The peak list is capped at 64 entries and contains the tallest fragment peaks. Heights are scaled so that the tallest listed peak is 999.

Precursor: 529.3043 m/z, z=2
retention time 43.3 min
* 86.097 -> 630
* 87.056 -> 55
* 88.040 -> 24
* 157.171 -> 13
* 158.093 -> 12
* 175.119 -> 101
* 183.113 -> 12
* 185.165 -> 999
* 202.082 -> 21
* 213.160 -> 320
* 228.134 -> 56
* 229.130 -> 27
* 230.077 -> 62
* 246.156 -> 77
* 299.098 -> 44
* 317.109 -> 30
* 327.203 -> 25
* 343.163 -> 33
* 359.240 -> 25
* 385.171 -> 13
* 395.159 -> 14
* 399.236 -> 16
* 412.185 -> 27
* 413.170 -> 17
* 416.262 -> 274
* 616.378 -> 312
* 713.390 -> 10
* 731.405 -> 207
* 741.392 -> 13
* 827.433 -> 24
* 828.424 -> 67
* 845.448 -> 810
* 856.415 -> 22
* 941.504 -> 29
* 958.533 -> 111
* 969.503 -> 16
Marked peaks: 185.165 is a2, 845.448 is y8, 86.097 is imm L/I, 213.160 is b2, 616.378 is y6, 416.262 is y4, 731.405 is y7, 958.533 is y9, 175.119 is y1, 246.156 is y2, 828.424 is y8-NH3, 230.077 is internal-ND, 228.134 is internal-LN, 87.056 is imm N, 299.098 is internal-NDS-H2O, 343.163 is internal-LND, 317.109 is internal-NDS, 941.504 is y9-NH3, 229.130 is y2-NH3, 359.240 is y3, 327.203 is b3, 88.040 is imm D, 827.433 is y8-H2O, 202.082 is internal-ND-CO, 399.236 is y4-NH3, 158.093 is y1-NH3, 713.390 is y7-H2O
Peptide call: VLNDSIGIAR
Confidence: 0.99
PTMs: none | Molecular formula: C45H80N14O15 | Mass error: +1.2 ppm | Explained intensity: 97% | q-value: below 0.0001 | Protein: Glyceraldehyde-3-phosphate dehydrogenase (Pden_4465, A1BAI5) | Organism: Paracoccus denitrificans | Neutral mass: 1056.594 Da | Residues whose order the peaks leave open: S5-I6

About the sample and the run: Organism: Paracoccus denitrificans PD1222. The proteins were cleaved with trypsin. Spectrometer: Q Exactive.